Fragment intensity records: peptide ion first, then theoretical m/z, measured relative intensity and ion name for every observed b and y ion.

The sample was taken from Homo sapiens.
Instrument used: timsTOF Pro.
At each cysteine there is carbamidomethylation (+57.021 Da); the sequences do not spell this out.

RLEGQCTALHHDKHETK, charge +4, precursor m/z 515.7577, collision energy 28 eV
```text
	[399.235, 100.0] <b3>
	[658.839, 96.8] <y11²⁺>
	[456.257, 84.2] <b4>
	[514.262, 81.1] <y4>
	[608.315, 80.3] <y10²⁺>
	[738.854, 72.5] <y12²⁺>
	[584.315, 67.7] <b5>
	[270.192, 66.2] <b2>
	[757.384, 43.3] <y6>
	[894.443, 40.9] <y7>
```

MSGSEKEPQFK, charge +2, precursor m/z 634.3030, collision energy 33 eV
```text
	[749.313, 100.0] <b7>
	[294.181, 86.8] <y2>
	[363.133, 80.6] <b4>
	[905.473, 57.4] <y7>
	[648.335, 54.2] <y5>
	[519.293, 47.3] <y4>
	[1121.493, 44.2] <b10>
	[776.430, 37.2] <y6>
	[1136.558, 31.0] <y10>
	[974.425, 20.9] <b9>
```

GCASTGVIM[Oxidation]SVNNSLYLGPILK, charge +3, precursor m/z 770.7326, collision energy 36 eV
```text
	[803.503, 100.0] <y7>
	[1011.551, 100.0] <y19²⁺>
	[640.439, 80.7] <y6>
	[746.350, 70.2] <b8>
	[1003.619, 68.4] <y9>
	[527.355, 65.8] <y5>
	[916.587, 65.8] <y8>
	[470.334, 52.6] <y4>
	[893.386, 23.7] <b9>
	[633.266, 21.9] <b7>
	[782.924, 7.9] <y14²⁺>
```

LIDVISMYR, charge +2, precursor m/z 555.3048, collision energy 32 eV
```text
	[556.255, 100.0] <y4>
	[883.434, 71.5] <y7>
	[469.223, 54.3] <y3>
	[669.339, 48.9] <y5>
	[996.518, 34.4] <y8>
	[768.407, 31.2] <y6>
	[342.202, 19.5] <b3>
```

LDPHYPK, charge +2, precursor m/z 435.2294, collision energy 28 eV
```text
	[407.229, 100.0] <y3>
	[641.341, 78.8] <y5>
	[756.367, 57.1] <y6>
	[244.166, 54.2] <y2>
	[544.288, 38.4] <y4>
```

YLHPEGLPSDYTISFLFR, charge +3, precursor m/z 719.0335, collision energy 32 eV
```text
	[435.271, 100.0] <y3>
	[555.267, 88.9] <b10²⁺>
	[391.732, 75.9] <y6²⁺>
	[669.372, 70.4] <y5>
	[1373.637, 65.4] <b12>
	[673.343, 64.8] <y11²⁺>
	[414.214, 60.5] <b3>
	[810.414, 60.5] <b7>
	[687.322, 59.9] <b12²⁺>
	[322.187, 57.4] <y2>
	[787.380, 54.9] <b14²⁺>
	[782.456, 47.5] <y6>
	[697.330, 44.4] <b6>
	[581.301, 43.8] <y9²⁺>
	[582.340, 40.1] <y4>
	[883.504, 40.1] <y7>
	[636.798, 38.3] <b11²⁺>
	[1272.589, 37.6] <b11>
	[1109.526, 35.2] <b10>
	[1161.594, 33.3] <y9>
	[860.914, 32.7] <b15²⁺>
	[994.499, 30.9] <b9>
```

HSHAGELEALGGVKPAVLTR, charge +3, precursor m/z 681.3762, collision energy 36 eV
```text
	[656.409, 100.0] <y6>
	[784.504, 98.1] <y7>
	[466.715, 78.9] <b9²⁺>
	[997.615, 70.9] <y10>
	[909.515, 70.2] <y18²⁺>
	[392.756, 68.7] <y7²⁺>
	[442.290, 55.1] <y8²⁺>
	[366.675, 52.8] <b7²⁺>
	[431.196, 50.2] <b8²⁺>
	[591.372, 45.3] <y12²⁺>
	[328.708, 43.0] <y6²⁺>
	[1159.549, 42.3] <b12>
	[732.342, 40.0] <b7>
	[619.258, 39.6] <b6>
	[840.986, 36.6] <y17²⁺>
	[488.319, 36.2] <y4>
	[490.216, 36.2] <b5>
	[1181.736, 35.8] <y12>
	[1110.699, 35.5] <y11>
	[389.251, 30.6] <y3>
	[1045.506, 29.8] <b10>
	[225.098, 29.4] <b2>
	[861.385, 28.7] <b8>
	[1310.779, 28.3] <y13>
	[1258.617, 22.6] <b13>
	[883.572, 20.8] <y8>
	[932.422, 20.8] <b9>
	[559.356, 16.6] <y5>
	[827.439, 16.2] <b17²⁺>
	[940.594, 12.1] <y9>
	[805.467, 9.4] <y16²⁺>
```

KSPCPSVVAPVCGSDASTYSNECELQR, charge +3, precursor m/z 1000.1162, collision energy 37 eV
```text
	[855.439, 100.0] <b8>
	[693.801, 98.4] <y11²⁺>
	[1025.964, 98.4] <b20²⁺>
	[1299.563, 84.4] <y10>
	[806.877, 83.6] <b16²⁺>
	[641.818, 79.7] <b12²⁺>
	[1122.598, 78.9] <b11>
	[850.393, 78.1] <b17²⁺>
	[705.335, 74.2] <y5>
	[982.448, 73.4] <b19²⁺>
	[756.371, 70.3] <b7>
	[416.262, 66.4] <y3>
	[948.420, 64.8] <y7>
	[926.476, 58.6] <b9>
	[834.377, 56.2] <y6>
	[1035.452, 55.5] <y8>
	[1171.523, 52.3] <y21²⁺>
	[1386.595, 47.7] <y11>
	[1036.936, 46.1] <y18²⁺>
	[1198.516, 45.3] <y9>
	[1457.633, 43.0] <y12>
	[1282.628, 41.4] <b12>
	[1263.565, 39.1] <y23²⁺>
	[729.320, 22.7] <y12²⁺>
	[900.916, 19.5] <b18²⁺>
```